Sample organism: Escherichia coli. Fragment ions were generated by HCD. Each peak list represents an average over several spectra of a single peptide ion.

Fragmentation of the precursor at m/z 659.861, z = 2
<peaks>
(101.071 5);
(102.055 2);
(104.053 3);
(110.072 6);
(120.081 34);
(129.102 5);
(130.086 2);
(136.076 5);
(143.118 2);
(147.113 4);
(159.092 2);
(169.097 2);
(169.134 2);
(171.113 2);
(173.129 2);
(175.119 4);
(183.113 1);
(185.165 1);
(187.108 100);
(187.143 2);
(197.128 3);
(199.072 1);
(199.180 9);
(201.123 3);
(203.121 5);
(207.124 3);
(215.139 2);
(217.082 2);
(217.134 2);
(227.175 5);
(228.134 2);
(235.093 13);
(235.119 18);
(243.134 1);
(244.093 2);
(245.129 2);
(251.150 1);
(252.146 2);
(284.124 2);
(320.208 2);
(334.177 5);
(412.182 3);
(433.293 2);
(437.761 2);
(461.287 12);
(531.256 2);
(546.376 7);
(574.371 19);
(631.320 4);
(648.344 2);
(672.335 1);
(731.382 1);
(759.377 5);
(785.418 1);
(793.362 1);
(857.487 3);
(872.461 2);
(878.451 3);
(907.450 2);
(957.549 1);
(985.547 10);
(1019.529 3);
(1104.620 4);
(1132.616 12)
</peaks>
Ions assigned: y2 187.108 | y3 334.177 | b2 227.175 | b4 461.287 | b5 574.371 | b8 857.487 | b9 985.547 | b10 1132.616 | y2-H2O 169.097 | a2 199.180 | a4 433.293 | a5 546.376 | a9 957.549 | a10 1104.620 | int(PH-CO) 207.124 | int(FP-CO) 217.134 | int(PH) 235.119 | int(DQ) 244.093 | int(FP) 245.129 | int(HI) 251.150 | int(PAD) 284.124 | int(PADQ) 412.182 | int(PHIPAD) 631.320 | imm. Q 101.071 | imm. H 110.072 | imm. F 120.081
Proposed sequence: LLPHIPADQFPA
Reliability: 0.99
PTMs: none; Molecular formula: C63H95N15O16; Theoretical neutral mass: 1317.7081 Da; Cleavages seen: 6 of 11; Order not shown by the fragments: P3-H4, P6-D8, P11-A12